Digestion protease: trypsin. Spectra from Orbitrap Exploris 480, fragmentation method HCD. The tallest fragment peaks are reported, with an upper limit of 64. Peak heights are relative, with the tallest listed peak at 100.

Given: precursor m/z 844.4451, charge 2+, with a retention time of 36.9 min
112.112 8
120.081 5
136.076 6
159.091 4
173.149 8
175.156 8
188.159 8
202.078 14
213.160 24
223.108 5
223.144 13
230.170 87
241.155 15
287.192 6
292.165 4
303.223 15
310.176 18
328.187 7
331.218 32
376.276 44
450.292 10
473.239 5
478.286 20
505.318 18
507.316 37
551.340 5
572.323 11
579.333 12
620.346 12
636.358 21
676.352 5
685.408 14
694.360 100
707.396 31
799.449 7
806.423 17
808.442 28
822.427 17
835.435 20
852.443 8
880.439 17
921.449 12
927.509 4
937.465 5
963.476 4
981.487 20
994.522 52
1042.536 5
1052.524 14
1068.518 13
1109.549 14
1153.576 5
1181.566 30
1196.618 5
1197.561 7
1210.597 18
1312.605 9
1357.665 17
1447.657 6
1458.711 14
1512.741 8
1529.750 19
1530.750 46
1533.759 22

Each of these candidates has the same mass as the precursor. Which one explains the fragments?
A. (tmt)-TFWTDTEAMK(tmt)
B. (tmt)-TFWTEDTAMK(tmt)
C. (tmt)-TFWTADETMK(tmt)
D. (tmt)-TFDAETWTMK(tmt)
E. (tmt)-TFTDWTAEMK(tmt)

The answer is E.

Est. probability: 99%
Peak annotations: 694.360: b4; 230.170: tag ion; 994.522: y6; 376.276: y1; 507.316: y2; 331.218: b1; 707.396: y4; 1181.566: b8; 808.442: y5; 636.358: y3; 981.487: b6; 478.286: b2; 835.435: precursor-H2O++; 1210.597: y8; 1357.665: y9; 880.439: b5; 303.223: a1; 1052.524: b7; 1109.549: y7; 579.333: b3; 450.292: a2; 1312.605: b9; 852.443: a5; 120.081: imm. F; 551.340: a3; 676.352: b4-H2O; 1153.576: a8; 963.476: b6-H2O; 159.091: imm. W